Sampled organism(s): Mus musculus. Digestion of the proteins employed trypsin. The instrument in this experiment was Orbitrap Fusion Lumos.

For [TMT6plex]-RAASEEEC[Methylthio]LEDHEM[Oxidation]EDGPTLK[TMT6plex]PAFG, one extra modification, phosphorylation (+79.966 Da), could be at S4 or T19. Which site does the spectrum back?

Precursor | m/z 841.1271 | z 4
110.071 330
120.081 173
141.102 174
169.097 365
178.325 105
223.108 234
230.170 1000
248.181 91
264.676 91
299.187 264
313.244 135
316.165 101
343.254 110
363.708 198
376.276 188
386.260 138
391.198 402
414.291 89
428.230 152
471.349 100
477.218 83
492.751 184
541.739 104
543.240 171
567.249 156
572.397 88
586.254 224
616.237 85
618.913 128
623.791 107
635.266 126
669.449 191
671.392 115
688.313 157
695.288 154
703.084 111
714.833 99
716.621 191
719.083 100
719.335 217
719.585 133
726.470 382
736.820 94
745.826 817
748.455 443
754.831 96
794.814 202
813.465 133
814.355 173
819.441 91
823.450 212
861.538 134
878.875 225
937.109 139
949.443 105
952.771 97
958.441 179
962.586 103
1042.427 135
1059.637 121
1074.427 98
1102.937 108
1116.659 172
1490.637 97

With the modification on S4 there is a fit to b13+++ at 618.913, b11++ at 794.814 and y9 at 1116.659; with it on T19 there is not. site: S4 | peptide: [TMT6plex]-RAAS[Phospho]EEEC[Methylthio]LEDHEM[Oxidation]EDGPTLK[TMT6plex]PAFG.

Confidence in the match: 99%
Peak assignments:
230.170 whole tag
745.826 b11-H3PO4++
748.455 y5
391.198 y4
169.097 int. PA
110.071 immonium H
299.187 b4-H3PO4++
223.108 y2
878.875 b13-H3PO4++
794.814 b11++
363.708 b5-H3PO4++
669.449 int. PTLK[TMT6plex]
492.751 b7-H3PO4++
141.102 int. PA-CO
120.081 immonium F
814.355 b12-H3PO4++
1116.659 y9
688.313 b10-H3PO4++
567.249 b8-H3PO4++
428.230 b6-H3PO4++
861.538 y6
618.913 b13+++
1059.637 y8
1102.937 b17-H3PO4++
623.791 b9-H3PO4++
541.739 b7++
962.586 y7
316.165 int. PAF
471.349 int. LK[TMT6plex]
1074.427 b16-H3PO4++
1490.637 b11-H3PO4
264.676 b3++
572.397 int. TLK[TMT6plex]
616.237 b8++
477.218 b6++